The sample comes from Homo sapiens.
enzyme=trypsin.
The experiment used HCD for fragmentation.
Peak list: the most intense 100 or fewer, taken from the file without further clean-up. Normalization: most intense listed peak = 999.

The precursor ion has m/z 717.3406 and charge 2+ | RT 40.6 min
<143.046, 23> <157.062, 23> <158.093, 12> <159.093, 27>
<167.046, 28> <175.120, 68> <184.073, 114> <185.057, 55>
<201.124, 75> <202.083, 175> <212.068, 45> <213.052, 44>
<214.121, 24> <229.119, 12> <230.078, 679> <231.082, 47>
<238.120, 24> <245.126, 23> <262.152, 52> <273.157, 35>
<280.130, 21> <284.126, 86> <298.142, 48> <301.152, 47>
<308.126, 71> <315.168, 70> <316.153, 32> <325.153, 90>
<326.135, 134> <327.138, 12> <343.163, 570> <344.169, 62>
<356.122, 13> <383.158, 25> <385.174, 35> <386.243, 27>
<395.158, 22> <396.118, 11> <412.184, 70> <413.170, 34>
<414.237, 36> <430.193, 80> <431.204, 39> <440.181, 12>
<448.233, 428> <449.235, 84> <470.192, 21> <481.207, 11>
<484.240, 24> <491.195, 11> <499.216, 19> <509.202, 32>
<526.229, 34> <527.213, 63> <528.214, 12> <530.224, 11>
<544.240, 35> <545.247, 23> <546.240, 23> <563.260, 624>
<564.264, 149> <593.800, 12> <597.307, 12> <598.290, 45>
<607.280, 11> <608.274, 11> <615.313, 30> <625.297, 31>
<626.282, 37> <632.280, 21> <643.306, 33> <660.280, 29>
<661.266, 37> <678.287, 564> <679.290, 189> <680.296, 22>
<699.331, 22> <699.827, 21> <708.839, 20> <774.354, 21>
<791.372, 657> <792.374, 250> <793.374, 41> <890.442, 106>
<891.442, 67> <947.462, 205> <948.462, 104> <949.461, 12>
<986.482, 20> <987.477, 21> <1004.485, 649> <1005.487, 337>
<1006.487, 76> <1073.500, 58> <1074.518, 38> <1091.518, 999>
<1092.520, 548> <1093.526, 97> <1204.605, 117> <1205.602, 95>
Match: NDLSGGVLN(deam)DWSR
Conf.: firm
Modifications: deamidation on N9
Calculated mass: 1432.6583 Da
Precursor mass error: +5.8 ppm
Intensity explained: 90%
Source protein: Ectodysplasin-A (EDA, Q92838)
Taxon: Homo sapiens
Residues the ladder does not order: N1-D2
Fragment matches:
y1-NH3	158.093
imm W	159.093
y1	175.120
internal LS	201.124
a2	202.083
b2-H2O	212.068
b2-NH3	213.052
internal GGV	214.121
internal DL	229.119
b2	230.078
b2 isotope	231.082
y2-NH3	245.126
y2	262.152
internal DLS-H2O	298.142
internal SGGV	301.152
a3	315.168
internal DLS	316.153
b3-H2O	325.153
b3-NH3	326.135
b3-NH3 isotope	327.138
b3	343.163
b3 isotope	344.169
b4-H2O	412.184
b4-NH3	413.170
b4	430.193
y3-NH3	431.204
y3	448.233
y3 isotope	449.235
b5-NH3	470.192
b6-H2O	526.229
b6-NH3	527.213
b6-NH3 isotope	528.214
internal LN(deam)DW	530.224
b6	544.240
y4-H2O	545.247
y4	563.260
y4 isotope	564.264
y11-H2O²⁺	593.800
a7	615.313
b7-H2O	625.297
b7-NH3	626.282
b7	643.306
y5-H2O	660.280
y5-NH3	661.266
y5	678.287
y5 isotope	679.290
y5 2nd isotope	680.296
y6	791.372
y6 isotope	792.374
y6 2nd isotope	793.374
y7	890.442
y7 isotope	891.442
y8	947.462
y8 isotope	948.462
y8 2nd isotope	949.461
y9-H2O	986.482
y9-H2O isotope	987.477
y9	1004.485
y9 isotope	1005.487
y9 2nd isotope	1006.487
y10-H2O	1073.500
y10	1091.518
y10 isotope	1092.520
y10 2nd isotope	1093.526
y11	1204.605
y11 isotope	1205.602